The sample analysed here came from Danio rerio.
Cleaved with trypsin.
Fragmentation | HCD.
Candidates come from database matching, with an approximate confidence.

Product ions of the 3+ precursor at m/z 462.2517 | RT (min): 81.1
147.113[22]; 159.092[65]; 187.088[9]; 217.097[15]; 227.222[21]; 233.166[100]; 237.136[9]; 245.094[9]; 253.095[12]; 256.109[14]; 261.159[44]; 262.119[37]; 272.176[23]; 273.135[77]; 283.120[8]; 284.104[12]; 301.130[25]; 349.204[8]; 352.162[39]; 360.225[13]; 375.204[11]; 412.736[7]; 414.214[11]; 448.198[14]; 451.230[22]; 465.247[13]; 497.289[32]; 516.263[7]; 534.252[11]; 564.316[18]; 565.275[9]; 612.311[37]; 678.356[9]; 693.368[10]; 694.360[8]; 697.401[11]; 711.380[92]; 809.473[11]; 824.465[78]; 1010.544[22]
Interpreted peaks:
  147.113 y1
  360.225 y3
  497.289 y4
  612.311 y5
  711.380 y6
  824.465 y7
  412.736 y7++
  1010.544 y8
  261.159 b2
  375.204 b3
  693.368 y6-H2O
  694.360 y6-NH3
  233.166 a2
  237.136 internal HV
  253.095 internal DH
  262.119 internal FN
  273.135 internal NW-CO
  301.130 internal NW
  352.162 internal VDH
  414.214 internal NWI
  448.198 internal FNW
  451.230 internal VDHV
  465.247 internal IVDH
  159.092 imm W
Peptide: LFNWIVDHVNK
Estimated confidence: near certain, 99%
Modifications: none | Theoretical neutral mass: 1383.7299 Da | Mass error: +2.4 ppm | Share of listed intensity explained: 80% | Bonds covered: 8 of 10 | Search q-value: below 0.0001 | Source protein: Unconventional myosin-Va (myo5aa, A0AB32TCA0) | Position in protein: 413-423 | Protein's organism: Danio rerio | Neutral mass: 1383.733 Da | Residues whose order the peaks leave open: L1-F2, V9-N10